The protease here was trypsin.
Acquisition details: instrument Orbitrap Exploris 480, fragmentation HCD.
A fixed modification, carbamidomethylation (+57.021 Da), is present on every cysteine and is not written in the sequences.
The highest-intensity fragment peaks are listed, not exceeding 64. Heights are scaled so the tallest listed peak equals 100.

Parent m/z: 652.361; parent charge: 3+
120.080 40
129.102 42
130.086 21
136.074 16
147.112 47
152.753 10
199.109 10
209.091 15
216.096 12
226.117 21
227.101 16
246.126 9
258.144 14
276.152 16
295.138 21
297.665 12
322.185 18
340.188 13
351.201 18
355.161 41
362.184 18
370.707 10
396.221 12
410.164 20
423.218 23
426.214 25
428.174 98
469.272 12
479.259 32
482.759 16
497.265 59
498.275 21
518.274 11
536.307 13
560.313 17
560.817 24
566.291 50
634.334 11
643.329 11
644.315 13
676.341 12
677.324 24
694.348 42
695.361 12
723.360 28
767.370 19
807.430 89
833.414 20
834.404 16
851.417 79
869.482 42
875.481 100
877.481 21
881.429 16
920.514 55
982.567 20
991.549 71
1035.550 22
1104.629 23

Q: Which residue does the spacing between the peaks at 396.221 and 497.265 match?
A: The residue matching the gap of 101.044 is threonine (T), residue mass 101.048.

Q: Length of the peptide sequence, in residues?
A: 18 residues long.

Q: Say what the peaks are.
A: 147.112 -> y(1), 351.201 -> y(3), 479.259 -> y(4), 566.291 -> y(5), 694.348 -> y(6), 807.430 -> y(7), 920.514 -> y(8), 991.549 -> y(9), 1104.629 -> y(10), 226.117 -> b(2), 396.221 -> b(4), 497.265 -> b(5), 723.360 -> b(7), 851.417 -> b(8), 1035.550 -> b(10), 129.102 -> y(1)-H2O, 130.086 -> y(1)-NH3, 676.341 -> y(6)-H2O, 677.324 -> y(6)-NH3, 209.091 -> b(2)-NH3, 833.414 -> b(8)-H2O, 834.404 -> b(8)-NH3, 469.272 -> a(5), 216.096 -> internal QS, 227.101 -> internal PE, 355.161 -> internal PEQ, 120.080 -> imm F

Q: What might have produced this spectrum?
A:
- PQGLTPEQIALLQSQGFK, probability 99%

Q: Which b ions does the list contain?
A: b2, b4, b5, b7, b8 and b10.